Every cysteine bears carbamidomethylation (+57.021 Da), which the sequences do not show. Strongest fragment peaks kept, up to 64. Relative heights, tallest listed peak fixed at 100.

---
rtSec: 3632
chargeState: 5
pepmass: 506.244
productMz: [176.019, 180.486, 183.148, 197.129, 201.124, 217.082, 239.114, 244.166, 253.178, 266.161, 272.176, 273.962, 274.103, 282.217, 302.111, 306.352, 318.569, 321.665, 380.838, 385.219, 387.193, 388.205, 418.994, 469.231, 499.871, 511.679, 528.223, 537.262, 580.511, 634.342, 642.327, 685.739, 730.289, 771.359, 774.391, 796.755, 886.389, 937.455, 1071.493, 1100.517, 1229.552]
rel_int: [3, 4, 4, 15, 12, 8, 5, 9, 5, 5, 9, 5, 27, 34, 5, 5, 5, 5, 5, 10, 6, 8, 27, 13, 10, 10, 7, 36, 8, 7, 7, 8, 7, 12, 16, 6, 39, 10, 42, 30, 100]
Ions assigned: 385.219 y3, 642.327 y5, 321.665 y5 2+, 771.359 y6, 886.389 y7, 274.103 b3, 387.193 b4, 774.391 b7, 937.455 b8, 469.231 b8 2+, 1100.517 b9, 1229.552 b10, 266.161 y2-H2O, 528.223 y8-NH3 2+, 239.114 internal TH
Peptide candidates:
  SADLLHHYYEIIWDEEQTHK	confident
Molecular formula: C115H163N29O36
Theoretical neutral mass: 2526.1816 Da
Share of listed intensity explained: 49%
Backbone bonds with an ion: 10 of 19
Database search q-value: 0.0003
Residues the ladder does not order: S1-D3, L5-H7, I11-W13, E16-Q17, T18-K20

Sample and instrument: Phosphopeptide enrichment by HAMMOC; proteomics LC-MS/MS processed with MaxQuant. Digest: trypsin.